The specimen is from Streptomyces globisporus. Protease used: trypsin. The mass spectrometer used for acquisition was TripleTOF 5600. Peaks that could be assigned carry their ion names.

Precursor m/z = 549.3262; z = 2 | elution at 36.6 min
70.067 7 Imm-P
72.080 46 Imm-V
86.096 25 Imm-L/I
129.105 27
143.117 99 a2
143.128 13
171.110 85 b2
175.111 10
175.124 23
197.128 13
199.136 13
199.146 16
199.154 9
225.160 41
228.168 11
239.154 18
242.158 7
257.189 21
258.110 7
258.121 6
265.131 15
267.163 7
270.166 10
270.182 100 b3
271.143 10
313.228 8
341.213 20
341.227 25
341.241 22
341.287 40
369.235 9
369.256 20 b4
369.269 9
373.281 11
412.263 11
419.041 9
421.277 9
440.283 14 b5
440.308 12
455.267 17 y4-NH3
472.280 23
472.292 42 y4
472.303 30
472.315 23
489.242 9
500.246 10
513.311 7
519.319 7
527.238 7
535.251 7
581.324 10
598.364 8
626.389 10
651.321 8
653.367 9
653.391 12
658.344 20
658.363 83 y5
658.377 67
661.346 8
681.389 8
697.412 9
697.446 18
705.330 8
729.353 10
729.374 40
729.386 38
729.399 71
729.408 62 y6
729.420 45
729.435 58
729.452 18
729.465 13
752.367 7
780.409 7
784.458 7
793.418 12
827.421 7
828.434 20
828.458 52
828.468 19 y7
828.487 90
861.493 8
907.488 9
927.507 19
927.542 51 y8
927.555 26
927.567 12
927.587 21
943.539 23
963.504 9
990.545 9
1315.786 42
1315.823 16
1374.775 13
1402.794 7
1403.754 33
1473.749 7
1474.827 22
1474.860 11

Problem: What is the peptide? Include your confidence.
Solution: AVVVAWPLSR - 0.99

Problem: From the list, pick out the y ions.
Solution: y4, y5, y6, y7 and y8.

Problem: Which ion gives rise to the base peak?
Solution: The ion b3 accounts for m/z 270.182: the first 3 residues (AVV), charge 1+.

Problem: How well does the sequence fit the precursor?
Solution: Computed m/z 549.3269, giving -1.3 ppm error.